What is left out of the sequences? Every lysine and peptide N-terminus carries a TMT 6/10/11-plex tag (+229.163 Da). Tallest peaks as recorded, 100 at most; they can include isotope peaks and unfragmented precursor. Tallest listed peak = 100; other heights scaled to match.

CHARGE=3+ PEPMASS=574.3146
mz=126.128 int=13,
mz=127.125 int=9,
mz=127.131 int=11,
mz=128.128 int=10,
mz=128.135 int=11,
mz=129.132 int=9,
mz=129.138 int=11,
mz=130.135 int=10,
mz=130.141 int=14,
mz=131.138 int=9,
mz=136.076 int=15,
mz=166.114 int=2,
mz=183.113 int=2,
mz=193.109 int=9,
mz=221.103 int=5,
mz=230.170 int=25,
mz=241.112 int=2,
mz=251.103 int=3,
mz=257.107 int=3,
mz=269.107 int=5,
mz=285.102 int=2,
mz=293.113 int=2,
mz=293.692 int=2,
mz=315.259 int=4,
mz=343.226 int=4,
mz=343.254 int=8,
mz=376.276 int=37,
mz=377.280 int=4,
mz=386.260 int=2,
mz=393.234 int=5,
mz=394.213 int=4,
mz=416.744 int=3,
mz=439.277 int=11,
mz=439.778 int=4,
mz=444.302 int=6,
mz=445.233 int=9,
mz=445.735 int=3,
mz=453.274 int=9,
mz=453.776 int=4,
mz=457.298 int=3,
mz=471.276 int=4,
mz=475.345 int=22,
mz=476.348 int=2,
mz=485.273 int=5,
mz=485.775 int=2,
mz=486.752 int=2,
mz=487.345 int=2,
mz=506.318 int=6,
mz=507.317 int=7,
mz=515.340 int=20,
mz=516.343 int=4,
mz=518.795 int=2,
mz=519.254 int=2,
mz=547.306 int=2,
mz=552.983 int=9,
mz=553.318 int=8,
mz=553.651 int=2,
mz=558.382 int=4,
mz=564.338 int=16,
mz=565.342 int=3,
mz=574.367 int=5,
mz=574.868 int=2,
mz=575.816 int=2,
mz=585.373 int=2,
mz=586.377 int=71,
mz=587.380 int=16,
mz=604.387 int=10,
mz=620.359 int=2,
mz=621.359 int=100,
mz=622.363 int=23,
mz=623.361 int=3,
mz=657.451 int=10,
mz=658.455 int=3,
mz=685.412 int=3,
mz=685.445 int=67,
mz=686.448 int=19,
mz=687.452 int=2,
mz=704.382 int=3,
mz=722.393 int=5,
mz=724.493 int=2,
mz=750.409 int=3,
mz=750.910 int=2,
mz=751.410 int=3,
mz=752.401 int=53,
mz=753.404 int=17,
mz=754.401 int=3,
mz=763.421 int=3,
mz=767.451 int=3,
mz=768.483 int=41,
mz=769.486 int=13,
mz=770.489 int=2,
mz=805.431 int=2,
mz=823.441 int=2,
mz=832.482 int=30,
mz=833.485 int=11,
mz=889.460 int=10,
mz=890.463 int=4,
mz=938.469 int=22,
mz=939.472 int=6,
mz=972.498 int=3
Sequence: ITAAVM[Oxidation]HMGGMK - very high
Mods: oxidation on M6
Calculated monoisotopic mass: 1719.9240 Da
Precursor mass error: -1.2 ppm
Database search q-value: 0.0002
Order not fixed by the main ion series: none
Ion assignments:
126.13 → reporter ion
127.13 → reporter ion
127.13 → reporter ion
128.13 → reporter ion
128.14 → reporter ion
129.13 → reporter ion
129.14 → reporter ion
130.14 → reporter ion
130.14 → reporter ion
131.14 → reporter ion
230.17 → cleaved tag
241.11 → internal HM-CO
257.11 → internal M[Oxidation]H-CO
269.11 → internal HM
285.10 → internal M[Oxidation]H
315.26 → a1
343.25 → b1
376.28 → y1
377.28 → y1+i
444.30 → b2
445.23 → y6(2+)
445.74 → y6(2+)+i
485.27 → b7(2+)
485.78 → b7(2+)+i
487.35 → a3
507.32 → y2
515.34 → b3
516.34 → b3+i
547.31 → y3-NH3
552.98 → precursor-CH4SO(3+)
553.32 → precursor-CH4SO(3+)+i
553.65 → precursor-CH4SO(3+)+2i
558.38 → a4
564.34 → y3
565.34 → y3+i
586.38 → b4
587.38 → b4+i
621.36 → y4
622.36 → y4+i
623.36 → y4+2i
657.45 → a5
658.46 → a5+i
685.45 → b5
686.45 → b5+i
687.45 → b5+2i
752.40 → y5
753.40 → y5+i
754.40 → y5+2i
768.48 → b6-CH4SO
769.49 → b6-CH4SO+i
770.49 → b6-CH4SO+2i
832.48 → b6
833.49 → b6+i
889.46 → y6
890.46 → y6+i
972.50 → y7-CH4SO

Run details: In terms of species, the sample is from Drosophila melanogaster. Sample details: run type: fraction series; strain: w1118; material: thorax (skeletal muscle), male; mixed conditions: age 1 week and 8 weeks; fraction: 12. enzyme=trypsin. MS2 spectra: HCD, acquired on Orbitrap Fusion.